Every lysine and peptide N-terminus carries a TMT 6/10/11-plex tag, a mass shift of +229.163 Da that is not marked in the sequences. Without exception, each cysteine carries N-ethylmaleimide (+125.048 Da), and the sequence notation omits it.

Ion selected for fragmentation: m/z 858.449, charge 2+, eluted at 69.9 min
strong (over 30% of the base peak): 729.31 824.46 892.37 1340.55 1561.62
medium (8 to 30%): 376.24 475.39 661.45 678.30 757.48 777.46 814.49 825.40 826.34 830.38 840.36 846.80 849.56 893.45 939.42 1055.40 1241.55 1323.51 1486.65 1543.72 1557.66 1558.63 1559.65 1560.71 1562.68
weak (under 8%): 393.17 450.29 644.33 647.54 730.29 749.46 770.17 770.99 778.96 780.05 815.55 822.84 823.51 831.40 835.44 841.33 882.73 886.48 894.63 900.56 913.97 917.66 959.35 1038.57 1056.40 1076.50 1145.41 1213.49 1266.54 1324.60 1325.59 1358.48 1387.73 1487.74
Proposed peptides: {"YGCVDYWVK": "99%"}
PTMs: only the fixed ones
Formula: C76[13C]8H120N14[15N]2O20S
Calculated mass: 1714.8795 Da
Bonds covered: 8 of 8
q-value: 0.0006
Protein match: Thioredoxin-interacting protein (Txnip, Q8BG60)
Residues: 119-127
Organism: Mus musculus
Observed mass: 1714.883 Da
Peak assignments: 892.37 is b5, 824.46 is y4, 1340.55 is b8, 376.24 is y1, 893.45 is b5 13C, 1055.40 is b6, 1241.55 is b7, 1323.51 is y8, 825.40 is y4 13C, 475.39 is y2, 939.42 is y5, 661.45 is y3, 777.46 is b4, 849.56 is precursor-H2O 2+, 678.30 is b3, 1213.49 is a7, 1038.57 is y6, 393.17 is b1, 450.29 is b2, 1324.60 is y8 13C, 1266.54 is y7, 1056.40 is b6 13C, 644.33 is y3-NH3

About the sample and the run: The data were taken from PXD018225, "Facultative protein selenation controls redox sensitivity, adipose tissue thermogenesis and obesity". Organism of origin: Mus musculus. Tissue homogenized with TCEP and iodoacetamide or NEM alkylation, LysC/trypsin digestion, C18 SPE; nanoLC C18 180 min gradient, data-dependent MS/MS on Orbitrap (Fusion/Velos), some experiments with TMT SPS-MS3 quantitation. Digest: trypsin. MS/MS on LTQ Orbitrap Velos, fragmentation by CID. Fragment tolerance: 0.5 m/z.